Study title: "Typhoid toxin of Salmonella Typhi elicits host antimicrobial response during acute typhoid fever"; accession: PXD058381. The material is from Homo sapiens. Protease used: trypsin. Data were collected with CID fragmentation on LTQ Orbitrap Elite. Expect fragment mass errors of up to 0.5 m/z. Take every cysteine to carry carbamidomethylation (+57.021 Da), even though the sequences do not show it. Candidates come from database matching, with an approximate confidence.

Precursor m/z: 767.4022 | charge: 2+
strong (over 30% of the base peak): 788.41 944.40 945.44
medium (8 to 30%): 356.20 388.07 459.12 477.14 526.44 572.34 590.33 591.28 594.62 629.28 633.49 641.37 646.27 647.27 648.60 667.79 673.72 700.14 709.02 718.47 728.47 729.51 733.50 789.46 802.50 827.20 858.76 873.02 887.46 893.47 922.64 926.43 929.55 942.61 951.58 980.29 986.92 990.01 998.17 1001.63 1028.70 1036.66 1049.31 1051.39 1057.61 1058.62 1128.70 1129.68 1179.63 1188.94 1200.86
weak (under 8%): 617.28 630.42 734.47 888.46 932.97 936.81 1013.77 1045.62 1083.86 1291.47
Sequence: ELYALGVFDGLHTV
P(correct): 99%
Mods: none
Theoretical neutral mass: 1532.7875 Da
Explained intensity: 55%
Backbone bonds with an ion: 8 of 13
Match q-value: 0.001
Protein: Biotinidase (BTD, P43251)
Protein's organism: Homo sapiens
Peptide ends: one end was not made by the enzyme
Fragment matches:
944.40	y9
788.41	y7
945.44	y9 iso1
590.33	b5
1057.61	y10
887.46	y8
641.37	y6
789.46	y7 iso1
728.47	b7-H2O
647.27	b6
629.28	b6-H2O
526.44	y5
718.47	a7
1128.70	y11
591.28	b5 iso1
893.47	b8
572.34	b5-H2O
477.14	b4
1058.62	y10 iso1
356.20	y3
1129.68	y11 iso1
729.51	b7-H2O iso1
888.46	y8 iso1
630.42	b6-H2O iso1